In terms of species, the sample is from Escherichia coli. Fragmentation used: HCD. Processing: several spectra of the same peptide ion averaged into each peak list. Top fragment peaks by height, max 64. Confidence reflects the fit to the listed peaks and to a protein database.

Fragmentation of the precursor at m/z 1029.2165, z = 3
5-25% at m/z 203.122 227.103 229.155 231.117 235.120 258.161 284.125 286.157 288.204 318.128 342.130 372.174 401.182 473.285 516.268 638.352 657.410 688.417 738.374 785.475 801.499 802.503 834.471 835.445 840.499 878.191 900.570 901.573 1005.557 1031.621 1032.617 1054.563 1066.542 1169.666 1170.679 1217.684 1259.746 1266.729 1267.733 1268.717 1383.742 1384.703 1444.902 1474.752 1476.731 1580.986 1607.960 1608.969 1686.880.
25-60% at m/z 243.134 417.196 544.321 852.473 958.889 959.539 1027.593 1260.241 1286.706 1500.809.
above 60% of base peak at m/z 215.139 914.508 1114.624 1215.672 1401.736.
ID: QVDQLASLGIKVM[Oxidation]WVDATSIEQIANALR, high, 85%
PTMs: oxidation on M13 | Monoisotopic mass: 3084.6278 Da | Matched intensity: 36% | Taxon: Escherichia coli
Ions assigned:
| m/z | ion |
|---|---|
| 288.20 | y2 |
| 473.29 | y4 |
| 544.32 | y5 |
| 657.41 | y6 |
| 914.51 | y8 |
| 1027.59 | y9 |
| 1114.62 | y10 |
| 1215.67 | y11 |
| 1286.71 | y12 |
| 1401.74 | y13 |
| 1500.81 | y14 |
| 1686.88 | y15 |
| 1384.70 | y13-NH3 |
| 401.18 | int. WVD |